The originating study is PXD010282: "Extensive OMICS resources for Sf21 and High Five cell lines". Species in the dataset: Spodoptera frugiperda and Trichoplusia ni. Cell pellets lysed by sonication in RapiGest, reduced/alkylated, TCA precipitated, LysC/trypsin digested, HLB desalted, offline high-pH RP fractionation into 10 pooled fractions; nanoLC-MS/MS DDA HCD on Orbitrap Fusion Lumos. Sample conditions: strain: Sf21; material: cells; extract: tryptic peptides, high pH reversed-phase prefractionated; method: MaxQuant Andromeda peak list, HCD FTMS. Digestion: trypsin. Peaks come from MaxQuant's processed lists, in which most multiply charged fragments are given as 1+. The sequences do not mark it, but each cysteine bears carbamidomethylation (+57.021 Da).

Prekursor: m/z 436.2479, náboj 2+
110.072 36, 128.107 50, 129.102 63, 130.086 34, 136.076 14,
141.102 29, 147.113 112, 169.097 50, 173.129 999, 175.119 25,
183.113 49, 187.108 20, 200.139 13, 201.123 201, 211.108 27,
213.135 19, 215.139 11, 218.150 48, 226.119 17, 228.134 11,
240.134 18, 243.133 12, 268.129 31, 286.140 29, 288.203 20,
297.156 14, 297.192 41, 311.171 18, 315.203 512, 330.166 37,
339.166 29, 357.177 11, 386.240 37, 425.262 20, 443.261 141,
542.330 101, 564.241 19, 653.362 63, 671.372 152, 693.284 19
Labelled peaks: y1 +K at 147.113, y2 +A at 218.150, y3 +P at 315.203, y4 +A at 386.240, y5 +G at 443.261, y6 +V at 542.330, y7 +E at 671.372, b2 +SI at 201.123, b3 +E at 330.166, y1-H2O at 129.102, y1-NH3 at 130.086, y2-H2O at 200.139, y3-H2O at 297.192, y7-H2O at 653.362, b2-H2O at 183.113, a2 at 173.129, internal AP-CO at 141.102, internal AP at 169.097, internal IE-CO at 215.139, internal GAP at 226.119, internal VGA at 228.134, internal APA at 240.134, internal IE at 243.133, internal EVG-H2O at 268.129, internal EVG at 286.140, internal GAPA at 297.156, internal EVGA at 357.177
Hits: {"SIEVGAPAK": "secure, 99%"}
Modifications: none | Molecular formula: C38H66N10O13 | Monoisotopic mass: 870.4811 Da | Bonds covered: 7 of 8 | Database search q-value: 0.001 | Measured neutral mass: 870.481 Da | Residues whose order the peaks leave open: S1-I2